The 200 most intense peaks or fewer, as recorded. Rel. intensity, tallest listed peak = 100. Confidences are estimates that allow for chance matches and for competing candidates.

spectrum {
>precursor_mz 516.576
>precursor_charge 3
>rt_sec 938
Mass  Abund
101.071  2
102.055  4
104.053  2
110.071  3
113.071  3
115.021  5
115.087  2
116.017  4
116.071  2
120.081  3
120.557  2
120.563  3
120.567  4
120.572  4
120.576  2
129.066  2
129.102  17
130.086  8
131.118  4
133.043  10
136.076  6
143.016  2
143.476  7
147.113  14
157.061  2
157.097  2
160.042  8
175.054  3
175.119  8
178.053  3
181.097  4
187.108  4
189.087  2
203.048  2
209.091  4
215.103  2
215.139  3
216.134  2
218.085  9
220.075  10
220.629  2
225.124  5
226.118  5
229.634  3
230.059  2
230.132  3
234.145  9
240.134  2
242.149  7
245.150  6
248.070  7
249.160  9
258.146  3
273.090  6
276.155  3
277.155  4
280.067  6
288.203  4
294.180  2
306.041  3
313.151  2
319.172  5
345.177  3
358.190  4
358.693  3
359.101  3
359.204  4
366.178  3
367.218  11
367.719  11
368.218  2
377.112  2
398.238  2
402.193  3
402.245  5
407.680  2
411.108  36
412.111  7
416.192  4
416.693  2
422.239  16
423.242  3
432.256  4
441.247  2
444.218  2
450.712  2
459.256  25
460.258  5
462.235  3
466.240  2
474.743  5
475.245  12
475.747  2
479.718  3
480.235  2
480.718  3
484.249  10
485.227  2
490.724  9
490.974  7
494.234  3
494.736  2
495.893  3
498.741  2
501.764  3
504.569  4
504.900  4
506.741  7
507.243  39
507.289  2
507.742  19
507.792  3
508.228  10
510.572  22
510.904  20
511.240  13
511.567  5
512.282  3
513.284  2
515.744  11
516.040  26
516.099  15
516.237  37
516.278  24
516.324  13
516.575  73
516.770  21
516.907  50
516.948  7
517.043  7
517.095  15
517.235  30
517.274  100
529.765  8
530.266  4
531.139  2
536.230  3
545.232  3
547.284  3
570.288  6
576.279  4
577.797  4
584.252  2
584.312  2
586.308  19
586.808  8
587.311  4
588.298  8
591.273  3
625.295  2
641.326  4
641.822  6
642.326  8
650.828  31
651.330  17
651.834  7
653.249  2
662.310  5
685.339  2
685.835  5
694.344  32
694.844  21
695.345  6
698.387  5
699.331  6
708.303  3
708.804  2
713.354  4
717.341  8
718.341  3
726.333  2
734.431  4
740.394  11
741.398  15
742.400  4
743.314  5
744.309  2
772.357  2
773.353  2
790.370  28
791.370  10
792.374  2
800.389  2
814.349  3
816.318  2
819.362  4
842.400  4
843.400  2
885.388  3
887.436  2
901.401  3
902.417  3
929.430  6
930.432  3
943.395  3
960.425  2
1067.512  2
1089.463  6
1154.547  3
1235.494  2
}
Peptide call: C[Carbamidomethyl]SELRNAEEPQSK [almost certain]
Modifications: carbamidomethylation on C1
Monoisotopic mass: 1546.7046 Da
Fragment annotation:
147.113 → y1
234.145 → y2
459.256 → y4
230.132 → y4^2+
588.298 → y5
717.341 → y6
902.417 → y8
529.765 → y9^2+
586.308 → y10^2+
650.828 → y11^2+
694.344 → y12^2+
248.070 → b2
377.112 → b3
416.192 → b7^2+
960.425 → b8
480.718 → b8^2+
1089.463 → b9
545.232 → b9^2+
129.102 → y1-H2O
130.086 → y1-NH3
216.134 → y2-H2O
345.177 → y3-NH3
441.247 → y4-H2O
570.288 → y5-H2O
699.331 → y6-H2O
885.388 → y8-NH3
577.797 → y10-NH3^2+
641.822 → y11-H2O^2+
685.339 → y12-H2O^2+
685.835 → y12-NH3^2+
230.059 → b2-H2O
359.101 → b3-H2O
743.314 → b6-NH3
814.349 → b7-NH3
407.680 → b7-NH3^2+
943.395 → b8-NH3
536.230 → b9-H2O^2+
133.043 → a1
220.075 → a2
510.572 → prec-H2O^3+
516.575 → prec^3+
313.151 → internal PQS
101.071 → imm. Q
102.055 → imm. E
416.693 → b7^2+ isotope
460.258 → y4 isotope
510.904 → prec-H2O^3+ isotope
511.240 → prec-H2O^3+ 2nd isotope
516.907 → prec^3+ isotope
530.266 → y9^2+ isotope
586.808 → y10^2+ isotope
587.311 → y10^2+ 2nd isotope
642.326 → y11-H2O^2+ isotope
651.330 → y11^2+ isotope
651.834 → y11^2+ 2nd isotope
694.844 → y12^2+ isotope
695.345 → y12^2+ 2nd isotope
718.341 → y6 isotope

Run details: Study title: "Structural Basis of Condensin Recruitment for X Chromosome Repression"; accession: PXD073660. Taxon: Caenorhabditis elegans. The study asks how the C. elegans dosage compensation condensin IDC is recruited to the X chromosomes and identifies SDC-3 as an adaptor binding the DPY-27 elbow. Purified recombinant condensin IDC subcomplexes and SDC-3 fragments were cross-linked with BS3 and analysed by cross-linking mass spectrometry to support cryo-EM structural modelling. Experimental condition: treatment: BS3 cross-linking; dose: 0.5 mM BS3; extract: in-gel trypsin digest of cross-linked bands. Digestion: trypsin. Mass spectrometer: Orbitrap Ascend.